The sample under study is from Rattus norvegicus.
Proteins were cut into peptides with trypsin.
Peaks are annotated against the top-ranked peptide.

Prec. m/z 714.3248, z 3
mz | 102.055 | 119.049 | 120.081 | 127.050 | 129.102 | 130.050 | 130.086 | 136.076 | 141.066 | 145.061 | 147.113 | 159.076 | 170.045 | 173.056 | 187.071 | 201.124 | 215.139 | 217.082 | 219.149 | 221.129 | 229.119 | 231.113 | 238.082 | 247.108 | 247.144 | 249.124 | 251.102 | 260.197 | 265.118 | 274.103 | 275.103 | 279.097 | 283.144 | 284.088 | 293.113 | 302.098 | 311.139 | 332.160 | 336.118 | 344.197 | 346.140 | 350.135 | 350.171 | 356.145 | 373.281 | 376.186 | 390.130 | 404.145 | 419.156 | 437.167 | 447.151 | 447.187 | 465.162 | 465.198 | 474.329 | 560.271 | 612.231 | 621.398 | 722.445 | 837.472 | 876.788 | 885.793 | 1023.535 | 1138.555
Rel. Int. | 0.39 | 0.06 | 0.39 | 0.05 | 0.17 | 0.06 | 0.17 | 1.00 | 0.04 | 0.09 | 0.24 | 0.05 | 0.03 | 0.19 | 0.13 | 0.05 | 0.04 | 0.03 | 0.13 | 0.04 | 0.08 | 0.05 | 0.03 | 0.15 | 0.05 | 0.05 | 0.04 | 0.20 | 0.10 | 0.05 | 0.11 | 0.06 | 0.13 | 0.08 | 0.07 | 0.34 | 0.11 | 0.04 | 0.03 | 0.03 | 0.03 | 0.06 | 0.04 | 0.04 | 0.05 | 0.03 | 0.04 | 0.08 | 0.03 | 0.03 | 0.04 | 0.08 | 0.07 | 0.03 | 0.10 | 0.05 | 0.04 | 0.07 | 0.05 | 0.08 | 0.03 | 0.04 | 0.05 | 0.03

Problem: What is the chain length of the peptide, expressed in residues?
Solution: Its length is 18 residues.

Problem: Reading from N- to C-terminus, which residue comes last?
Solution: Lysine (K).

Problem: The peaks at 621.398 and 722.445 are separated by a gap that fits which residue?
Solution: Difference 101.047, in line with threonine (T) (residue mass 101.048).

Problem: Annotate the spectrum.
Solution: y1 +K = 147.113, y2 +L = 260.197, y3 +I = 373.281, y4 +T = 474.329, y5 +F = 621.398, y6 +T = 722.445, y7 +N[Deamidated] = 837.472, y9 +GE = 1023.535, y10 +D = 1138.555, b2 +DG = 173.056, b3 +E = 302.098, b4 +Y = 465.162, b5 +F = 612.231, y1-H2O = 129.102, y1-NH3 = 130.086, b3-H2O = 284.088, b4-H2O = 447.151, a2 = 145.061, a3 = 274.103, a4 = 437.167, internal-GE-CO = 159.076, internal-GE = 187.071, internal-VE-CO = 201.124, internal-TI = 215.139, internal-N[Deamidated]T = 217.082, internal-FV-CO = 219.149, internal-TF-CO = 221.129, internal-VE = 229.119, internal-TF-H2O = 231.113, internal-FV = 247.144, internal-TF = 249.124, internal-YD-CO = 251.102, internal-EY-CO = 265.118, internal-EY-H2O = 275.103, internal-YD = 279.097, internal-YF-CO = 283.144, internal-EY = 293.113, internal-YF = 311.139, internal-TFT-H2O = 332.160, internal-YDG = 336.118, internal-GEY = 350.135, internal-TFT = 350.171, internal-FVE = 376.186, internal-N[Deamidated]TFT = 465.198, E immonium = 102.055, F immonium = 120.081, Y immonium = 136.076

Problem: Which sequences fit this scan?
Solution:
1. DGEYFVEYDGEN[Deamidated]TFTILK | 0.99